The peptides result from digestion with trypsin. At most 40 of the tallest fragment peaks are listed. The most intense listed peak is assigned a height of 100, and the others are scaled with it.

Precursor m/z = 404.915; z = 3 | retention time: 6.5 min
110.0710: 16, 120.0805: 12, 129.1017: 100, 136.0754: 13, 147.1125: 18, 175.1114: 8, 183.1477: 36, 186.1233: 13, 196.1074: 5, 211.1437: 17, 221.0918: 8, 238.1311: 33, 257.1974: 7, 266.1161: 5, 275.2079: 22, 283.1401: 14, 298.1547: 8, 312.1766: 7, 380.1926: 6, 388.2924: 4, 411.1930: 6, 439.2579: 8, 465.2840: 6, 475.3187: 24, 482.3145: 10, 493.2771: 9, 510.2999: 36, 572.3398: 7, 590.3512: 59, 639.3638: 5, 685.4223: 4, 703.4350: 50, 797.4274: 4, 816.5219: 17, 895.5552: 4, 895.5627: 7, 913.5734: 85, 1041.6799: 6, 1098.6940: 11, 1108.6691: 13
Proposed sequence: NGKPILDSIKK - firm, 99%
Modified residues: none
Formula: C54H97N15O16
Theoretical neutral mass: 1211.7238 Da
Explained intensity: 77%
Bonds covered: 10 of 10
Neutral mass: 1211.723 Da
Ions assigned: y1-H2O at 129.10, y1 at 147.11, int. PI-CO at 183.15, int. GK at 186.12, int. PI at 211.14, y2-H2O at 257.20, y2 at 275.21, b3-NH3 at 283.14, b4-NH3 at 380.19, y3 at 388.29, int. PILD at 439.26, y4 at 475.32, b5-NH3 at 493.28, b5 at 510.30, y5-H2O at 572.34, y5 at 590.35, y6-H2O at 685.42, y6 at 703.44, y7 at 816.52, y8-H2O at 895.56, y8 at 913.57, y9 at 1041.68, y10 at 1098.69